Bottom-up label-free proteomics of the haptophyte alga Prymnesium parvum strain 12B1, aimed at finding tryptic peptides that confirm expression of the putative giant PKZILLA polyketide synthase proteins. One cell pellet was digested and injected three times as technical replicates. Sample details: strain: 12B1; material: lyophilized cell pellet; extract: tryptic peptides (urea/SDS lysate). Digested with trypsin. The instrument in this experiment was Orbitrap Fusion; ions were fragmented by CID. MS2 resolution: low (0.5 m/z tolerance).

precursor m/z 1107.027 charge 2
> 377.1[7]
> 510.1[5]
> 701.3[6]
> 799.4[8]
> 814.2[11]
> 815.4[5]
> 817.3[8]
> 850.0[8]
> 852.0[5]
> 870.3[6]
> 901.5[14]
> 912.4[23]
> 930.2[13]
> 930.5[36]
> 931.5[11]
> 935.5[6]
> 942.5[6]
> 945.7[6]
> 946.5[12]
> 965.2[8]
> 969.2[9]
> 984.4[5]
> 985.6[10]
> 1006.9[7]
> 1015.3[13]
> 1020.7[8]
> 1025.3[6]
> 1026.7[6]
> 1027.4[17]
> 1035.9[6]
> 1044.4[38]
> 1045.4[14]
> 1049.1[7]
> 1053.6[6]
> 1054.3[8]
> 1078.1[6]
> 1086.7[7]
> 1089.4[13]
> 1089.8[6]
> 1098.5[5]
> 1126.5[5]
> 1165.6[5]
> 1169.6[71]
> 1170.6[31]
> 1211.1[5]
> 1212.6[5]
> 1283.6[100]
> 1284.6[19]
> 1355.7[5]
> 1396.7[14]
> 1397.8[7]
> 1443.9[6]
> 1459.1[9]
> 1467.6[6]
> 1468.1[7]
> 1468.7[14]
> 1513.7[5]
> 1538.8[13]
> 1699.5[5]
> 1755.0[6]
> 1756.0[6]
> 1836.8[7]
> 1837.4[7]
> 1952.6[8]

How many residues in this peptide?
Residue count: 22.

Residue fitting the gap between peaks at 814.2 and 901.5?
The residue mass of serine (S) is 87.0, which matches the gap of 87.3.

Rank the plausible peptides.
GC(+57.02)IQTDAAINPGNSGGPLLDSR (99%)

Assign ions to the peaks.
y3: 377.1
y8: 814.2
y9: 901.5
y10: 1015.3
y12: 1169.6
y13: 1283.6
y14: 1396.7
y15: 1467.6
y16: 1538.8
y18: 1755.0
b8: 817.3
b9: 930.5
b10: 1044.4
b16: 1513.7
b19: 1836.8
b8-H2O: 799.4
b9-H2O: 912.4
b10-NH3: 1027.4
y8+i: 815.4
b9+i: 931.5
b10+i: 1045.4
y12+i: 1170.6
y13+i: 1284.6
y14+i: 1397.8
y18+i: 1756.0

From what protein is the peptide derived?
PDZ domain-containing protein (AB1Y20_000317, A0AB34K522), residues 247 to 268.

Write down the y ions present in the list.
y3, y8, y9, y10, y12, y13, y14, y15, y16 and y18.